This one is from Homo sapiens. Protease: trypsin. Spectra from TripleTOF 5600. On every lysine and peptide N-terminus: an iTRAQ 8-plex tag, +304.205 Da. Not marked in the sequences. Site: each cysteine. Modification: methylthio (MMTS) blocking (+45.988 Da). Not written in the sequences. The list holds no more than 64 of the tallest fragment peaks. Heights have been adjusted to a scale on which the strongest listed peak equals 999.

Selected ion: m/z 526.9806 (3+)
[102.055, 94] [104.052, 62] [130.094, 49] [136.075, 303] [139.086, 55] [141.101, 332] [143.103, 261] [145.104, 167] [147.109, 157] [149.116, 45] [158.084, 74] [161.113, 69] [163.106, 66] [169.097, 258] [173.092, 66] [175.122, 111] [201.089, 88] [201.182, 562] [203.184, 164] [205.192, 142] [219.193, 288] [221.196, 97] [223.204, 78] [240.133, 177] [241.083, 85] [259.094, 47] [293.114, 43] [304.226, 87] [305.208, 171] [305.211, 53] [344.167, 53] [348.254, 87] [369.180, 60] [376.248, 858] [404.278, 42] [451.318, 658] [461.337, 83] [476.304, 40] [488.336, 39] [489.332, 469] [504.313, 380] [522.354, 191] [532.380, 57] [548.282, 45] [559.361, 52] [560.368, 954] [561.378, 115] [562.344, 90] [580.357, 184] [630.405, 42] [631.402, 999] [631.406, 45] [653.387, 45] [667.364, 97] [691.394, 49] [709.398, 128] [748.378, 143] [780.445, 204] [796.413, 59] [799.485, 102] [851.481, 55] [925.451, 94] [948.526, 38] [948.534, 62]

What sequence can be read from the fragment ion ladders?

The precursor, m/z 526.9806 with charge state 3+, has neutral mass 1577.920 Da.

With water plus a proton (19.018) as the starting point, the y ladder from the C-terminus reads:
y1 451.318: +432.300 = K(+304.21)
y2 580.357: +129.039 = E
y3 709.398: +129.041 = E
y4 780.445: +71.047 = A
y5 851.481: +71.036 = A
y6 948.534: +97.053 = P
What remains between the final y ion and the whole peptide (MH+)? 630.39 = a gap that this step does not resolve

Reading the b ions from the N-terminus, with a proton (1.007) as the start:
b1 376.248: +375.241 = A with the terminal +304.21
b2 489.332: +113.084 = L/I
b3 560.368: +71.036 = A
b4 631.406: +71.038 = A
b6 799.485: +168.079 = possibly A + P

The matched peptide is ALAAPAAEEK, calculated mass 1577.924 Da. These steps cannot tell L from I.

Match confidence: very strong
Labelled peaks:
- 102.06: imm(E)
- 240.13: internal-AAP
- 305.21: intact tag
- 348.25: a1
- 376.25: b1
- 451.32: y1
- 461.34: a2
- 489.33: b2
- 532.38: a3
- 560.37: b3
- 562.34: y2-H2O
- 580.36: y2
- 631.41: b4
- 691.39: y3-H2O
- 709.40: y3
- 780.45: y4
- 799.49: b6
- 851.48: y5
- 948.53: y6